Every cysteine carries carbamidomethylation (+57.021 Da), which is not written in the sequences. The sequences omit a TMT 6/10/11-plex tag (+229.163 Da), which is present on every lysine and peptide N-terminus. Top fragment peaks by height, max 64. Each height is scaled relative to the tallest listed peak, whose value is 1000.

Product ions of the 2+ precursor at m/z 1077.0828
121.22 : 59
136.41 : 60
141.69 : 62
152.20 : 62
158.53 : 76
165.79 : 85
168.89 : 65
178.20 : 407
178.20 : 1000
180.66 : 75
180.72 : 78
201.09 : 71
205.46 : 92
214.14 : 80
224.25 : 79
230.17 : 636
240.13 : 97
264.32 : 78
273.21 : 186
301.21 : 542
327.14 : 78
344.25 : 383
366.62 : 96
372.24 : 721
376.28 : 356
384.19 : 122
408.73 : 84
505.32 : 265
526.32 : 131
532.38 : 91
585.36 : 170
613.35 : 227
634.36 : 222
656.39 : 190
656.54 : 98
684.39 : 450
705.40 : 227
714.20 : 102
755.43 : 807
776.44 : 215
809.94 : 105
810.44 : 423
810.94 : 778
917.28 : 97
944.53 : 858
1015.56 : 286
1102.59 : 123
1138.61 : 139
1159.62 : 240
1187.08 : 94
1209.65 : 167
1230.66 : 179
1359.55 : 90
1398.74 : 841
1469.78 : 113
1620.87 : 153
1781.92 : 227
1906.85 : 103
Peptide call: AAPGSAAPAAGSAPAAAEEK
Certainty: confident, 99%
Other candidates: n/a
Modified residues: only the fixed ones
Elemental formula: C87[13C]8H155N23[15N]2O31
Monoisotopic mass: 2152.1530 Da
Matched intensity: 66%
Observed mass: 2152.151 Da
Peptide ends: one end was not made by the enzyme
Peak labels:
121.22 : 59 [none]
136.41 : 60 [none]
141.69 : 62 [none]
152.20 : 62 [none]
158.53 : 76 [none]
165.79 : 85 [none]
168.89 : 65 [none]
178.20 : 407 [none]
178.20 : 1000 [none]
180.66 : 75 [none]
180.72 : 78 [none]
201.09 : 71 [int. AE]
205.46 : 92 [none]
214.14 : 80 [none]
224.25 : 79 [none]
230.17 : 636 [cleaved tag]
240.13 : 97 [int. AAP]
264.32 : 78 [none]
273.21 : 186 [a1]
301.21 : 542 [b1]
327.14 : 78 [none]
344.25 : 383 [a2]
366.62 : 96 [none]
372.24 : 721 [b2]
376.28 : 356 [y1]
384.19 : 122 [int. PGSAA]
408.73 : 84 [none]
505.32 : 265 [y2]
526.32 : 131 [b4]
532.38 : 91 [none]
585.36 : 170 [a5]
613.35 : 227 [b5]
634.36 : 222 [y3]
656.39 : 190 [a6]
656.54 : 98 [none]
684.39 : 450 [b6]
705.40 : 227 [y4]
714.20 : 102 [none]
755.43 : 807 [b7]
776.44 : 215 [y5]
809.94 : 105 [none]
810.44 : 423 [none]
810.94 : 778 [none]
917.28 : 97 [none]
944.53 : 858 [y7]
1015.56 : 286 [y8]
1102.59 : 123 [y9]
1138.61 : 139 [b12]
1159.62 : 240 [y10]
1187.08 : 94 [none]
1209.65 : 167 [b13]
1230.66 : 179 [y11]
1359.55 : 90 [none]
1398.74 : 841 [y13]
1469.78 : 113 [y14]
1620.87 : 153 [none]
1781.92 : 227 [y18]
1906.85 : 103 [none]

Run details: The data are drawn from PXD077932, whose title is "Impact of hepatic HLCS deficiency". Species of origin: Mus musculus. The enzyme used for digestion was trypsin. The spectra come from Orbitrap Fusion Lumos, and fragmentation was by HCD.